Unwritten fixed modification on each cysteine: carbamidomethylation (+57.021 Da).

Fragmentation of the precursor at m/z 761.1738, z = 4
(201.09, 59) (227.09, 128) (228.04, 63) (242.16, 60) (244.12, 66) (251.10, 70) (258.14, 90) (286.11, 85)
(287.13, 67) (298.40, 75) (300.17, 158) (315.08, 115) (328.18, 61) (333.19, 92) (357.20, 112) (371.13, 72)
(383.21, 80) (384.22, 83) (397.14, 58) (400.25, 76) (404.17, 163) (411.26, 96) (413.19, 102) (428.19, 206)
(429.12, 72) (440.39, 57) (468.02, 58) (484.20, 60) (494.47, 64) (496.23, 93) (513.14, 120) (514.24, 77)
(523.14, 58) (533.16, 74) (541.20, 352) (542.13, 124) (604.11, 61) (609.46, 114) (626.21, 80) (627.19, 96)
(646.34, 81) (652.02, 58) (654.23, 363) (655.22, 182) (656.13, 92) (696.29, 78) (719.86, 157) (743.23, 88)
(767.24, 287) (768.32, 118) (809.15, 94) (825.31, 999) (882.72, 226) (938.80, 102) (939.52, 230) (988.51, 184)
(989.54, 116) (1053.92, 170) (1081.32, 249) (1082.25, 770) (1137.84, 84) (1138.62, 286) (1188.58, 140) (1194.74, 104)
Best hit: IGADAILLIGEVLDPLHLHELYLEAGEK (confident, 99%)
Mods: none
Monoisotopic mass: 3040.6485 Da
Intensity explained: 51%
From protein: Indole-3-glycerol phosphate synthase (trpC, P03964)
Residues: 121-148
Taxon: Bacillus subtilis
Measured neutral mass: 3040.666 Da
Fragment matches: 242.16 is b3+; 258.14 is y2-H2O+; 315.08 is y3-H2O+; 333.19 is y3+; 357.20 is b4+; 400.25 is a5+; 404.17 is y4+; 428.19 is b5+; 429.12 is b5+ isotope; 523.14 is b6-H2O+; 533.16 is y5+; 541.20 is b6+; 542.13 is b6+ isotope; 646.34 is y6+; 654.23 is b7+; 655.22 is b7+ isotope; 719.86 is y12++; 767.24 is b8+; 768.32 is b8+ isotope; 809.15 is y7+; 825.31 is y14++; 882.72 is y15++; 938.80 is y16++; 988.51 is y17++; 1188.58 is y10+; 1194.74 is y21++

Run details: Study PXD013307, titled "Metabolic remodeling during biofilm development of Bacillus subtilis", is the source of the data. The specimen is from Bacillus subtilis subsp. subtilis NCIB 3610 = ATCC 6051 = DSM 10. Experimental condition: strain: NCIB 3610; material: pellicle biofilm cells; time: 32 h. Enzyme: trypsin. Fragmented by HCD. The fragment scans are low resolution (about ±0.5 m/z).